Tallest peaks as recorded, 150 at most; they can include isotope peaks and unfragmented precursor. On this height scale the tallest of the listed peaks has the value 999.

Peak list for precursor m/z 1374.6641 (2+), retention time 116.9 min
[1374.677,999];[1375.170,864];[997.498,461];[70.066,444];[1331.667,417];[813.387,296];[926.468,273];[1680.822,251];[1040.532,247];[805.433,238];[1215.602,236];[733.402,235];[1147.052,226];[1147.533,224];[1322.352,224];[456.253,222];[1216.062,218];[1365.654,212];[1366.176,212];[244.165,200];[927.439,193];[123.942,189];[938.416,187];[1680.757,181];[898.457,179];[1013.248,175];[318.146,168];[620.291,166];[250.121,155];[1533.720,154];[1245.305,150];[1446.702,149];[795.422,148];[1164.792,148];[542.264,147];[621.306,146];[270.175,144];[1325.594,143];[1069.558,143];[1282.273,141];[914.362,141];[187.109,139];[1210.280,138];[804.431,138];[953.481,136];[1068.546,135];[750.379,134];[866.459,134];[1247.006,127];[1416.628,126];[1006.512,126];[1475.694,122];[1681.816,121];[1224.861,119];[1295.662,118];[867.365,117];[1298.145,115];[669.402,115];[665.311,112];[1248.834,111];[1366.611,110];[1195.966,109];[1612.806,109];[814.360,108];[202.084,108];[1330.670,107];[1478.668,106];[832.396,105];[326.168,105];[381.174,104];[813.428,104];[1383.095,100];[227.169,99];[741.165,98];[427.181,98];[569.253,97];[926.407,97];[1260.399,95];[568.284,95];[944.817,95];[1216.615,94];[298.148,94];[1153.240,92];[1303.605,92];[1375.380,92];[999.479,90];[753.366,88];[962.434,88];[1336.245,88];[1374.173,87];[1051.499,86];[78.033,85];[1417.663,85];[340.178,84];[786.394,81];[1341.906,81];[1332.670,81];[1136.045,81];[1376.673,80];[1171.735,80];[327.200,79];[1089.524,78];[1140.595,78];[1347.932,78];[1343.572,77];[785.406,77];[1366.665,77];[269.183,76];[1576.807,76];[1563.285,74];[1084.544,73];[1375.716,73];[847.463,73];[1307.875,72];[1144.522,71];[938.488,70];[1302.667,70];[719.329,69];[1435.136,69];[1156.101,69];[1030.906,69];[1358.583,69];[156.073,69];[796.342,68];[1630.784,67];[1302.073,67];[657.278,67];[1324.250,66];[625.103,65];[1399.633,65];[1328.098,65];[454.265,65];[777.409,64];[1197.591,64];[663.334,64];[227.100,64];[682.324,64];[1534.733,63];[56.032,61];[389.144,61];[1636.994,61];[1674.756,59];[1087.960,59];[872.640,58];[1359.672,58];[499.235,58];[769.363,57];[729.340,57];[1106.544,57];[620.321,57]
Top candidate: ILNDPELMAAFSDPEVMAALQDVMK (confidence 90%)
Modified residues: none | Calculated monoisotopic mass: 2747.3220 Da | Error: -3.0 ppm | Share of listed intensity explained: 37% | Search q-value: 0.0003 | Precursor neutral mass: 2747.314 Da
Peak annotations: 1374.677 [precursor++]; 1375.170 [precursor++ isotope]; 997.498 [b9+]; 70.066 [imm P]; 1331.667 [y12+]; 926.468 [b8+]; 1680.822 [y15+]; 1215.602 [b11+]; 733.402 [y6+]; 1147.052 [y21++]; 456.253 [b4+]; 1365.654 [precursor-H2O++]; 1366.176 [precursor-NH3++]; 1533.720 [y14+]; 1446.702 [y13+]; 795.422 [b7+]; 542.264 [PELMA internal]; 1069.558 [b10+ isotope]; 804.431 [y7+]; 1068.546 [b10+]; 1006.512 [y9+]; 1681.816 [y15+ isotope]; 665.311 [b6-NH3+]; 832.396 [y15-NH3++]; 1216.615 [b11+ isotope]; 1051.499 [b10-NH3+]; 1417.663 [b13+]; 1332.670 [y12+ isotope]; 1089.524 [y20-H2O++]; 1302.667 [b12+]; 1399.633 [b13-H2O+]; 777.409 [b7-H2O+]; 1197.591 [b11-H2O+]; 1534.733 [y14+ isotope]; 620.321 [y5+]

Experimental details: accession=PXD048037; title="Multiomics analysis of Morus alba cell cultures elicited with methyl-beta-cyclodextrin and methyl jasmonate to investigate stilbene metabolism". The sample was taken from Morus alba. Sample conditions: material: suspension culture cells; extract: total protein, phenol extraction, tryptic digest. The digest was prepared with trypsin. For these measurements the instrument was 6550 iFunnel Q-TOF LC/MS and fragmentation was done by CID.